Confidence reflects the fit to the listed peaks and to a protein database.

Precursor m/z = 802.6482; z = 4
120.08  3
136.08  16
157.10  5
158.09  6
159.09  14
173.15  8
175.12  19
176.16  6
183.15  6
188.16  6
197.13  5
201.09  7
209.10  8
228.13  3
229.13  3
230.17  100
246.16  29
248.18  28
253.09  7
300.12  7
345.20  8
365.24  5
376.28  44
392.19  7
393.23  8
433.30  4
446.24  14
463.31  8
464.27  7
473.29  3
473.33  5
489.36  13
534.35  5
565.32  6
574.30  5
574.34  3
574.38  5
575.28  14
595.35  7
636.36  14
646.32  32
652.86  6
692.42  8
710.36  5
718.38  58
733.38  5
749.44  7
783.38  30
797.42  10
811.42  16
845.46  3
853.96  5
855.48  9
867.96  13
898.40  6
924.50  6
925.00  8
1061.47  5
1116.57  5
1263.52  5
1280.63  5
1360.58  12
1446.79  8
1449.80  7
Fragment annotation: immonium Y 136.08, y(1)-NH3 158.09, immonium W 159.09, y(1) 175.12, int(AE) 201.09, int(HA) 209.10, y(2)-NH3 229.13, intact tag 230.17, y(2) 246.16, int(DH) 253.09, int(PSD) 300.12, y(7)++ 392.19, y(4) 446.24, int(DK[+229.1629]) 473.29, int(TK[+229.1629]D) 574.34, y(5) 575.28, y(6) 646.32, b(8)++ 718.38, b(4) 733.38, y(7) 783.38, b(9)++ 811.42, b(10)++ 867.96, y(8) 898.40, b(11)++ 924.50, b(11)++ M+1 925.00, y(9) 1061.47, y(11) 1263.52, y(12) 1360.58
ID: MDK[+229.1629]EETK[+229.1629]DWILPSDYDHAEAEAR [0.99]
Mods: a TMT 6/10/11-plex tag on K3 and a TMT 6/10/11-plex tag on K7
Monoisotopic mass: 3206.5596 Da
Explained intensity: 61%
Backbone bonds with an ion: 14 of 22
Protein match: Calumenin (Calu, O35887)
Organism: Mus musculus
Measured neutral mass: 3206.564 Da
Order not shown by the fragments: M1-E4, E5-D8, S13-D14, A20-E21

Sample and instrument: Sampled organism(s): Mus musculus. Recorded for this sample: material: liver. Enzymatic digestion was performed using trypsin. Spectrometer: Q Exactive HF.